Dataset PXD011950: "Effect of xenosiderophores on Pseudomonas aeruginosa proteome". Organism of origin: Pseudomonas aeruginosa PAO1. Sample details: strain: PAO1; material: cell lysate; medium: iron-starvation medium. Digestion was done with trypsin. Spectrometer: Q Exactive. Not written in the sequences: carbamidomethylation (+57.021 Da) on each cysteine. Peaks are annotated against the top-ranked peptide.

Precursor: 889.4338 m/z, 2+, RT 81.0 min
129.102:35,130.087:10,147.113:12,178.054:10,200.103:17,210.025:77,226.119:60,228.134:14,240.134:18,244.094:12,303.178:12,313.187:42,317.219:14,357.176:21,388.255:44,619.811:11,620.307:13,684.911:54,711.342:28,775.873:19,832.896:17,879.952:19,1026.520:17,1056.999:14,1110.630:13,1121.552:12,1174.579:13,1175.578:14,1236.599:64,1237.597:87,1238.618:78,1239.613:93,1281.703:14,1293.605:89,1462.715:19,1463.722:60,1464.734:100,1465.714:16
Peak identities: 147.113 [y(1) +K], 317.219 [y(3) +GI], 388.255 [y(4) +A], 1121.552 [y(10)], 1293.605 [y(12) +GD], 711.342 [y(13)²⁺ +K], 775.873 [y(14)²⁺ +E], 832.896 [y(15)²⁺ +N], 228.134 [b(2) +IN], 357.176 [b(3) +E], 129.102 [y(1)-H2O], 130.087 [y(1)-NH3], 244.094 [DAG internal]
Best candidate: INEKGDFNDEIDAGIK [0.99]
Precursor mass error: +0.0 ppm
Bonds covered: 8 of 15
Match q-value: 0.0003
Source protein: ATP synthase subunit alpha (atpA, Q9HT18)
Position in protein: 487-502
Stretches of unproven order: G5-D6, F7-D12, G14-I15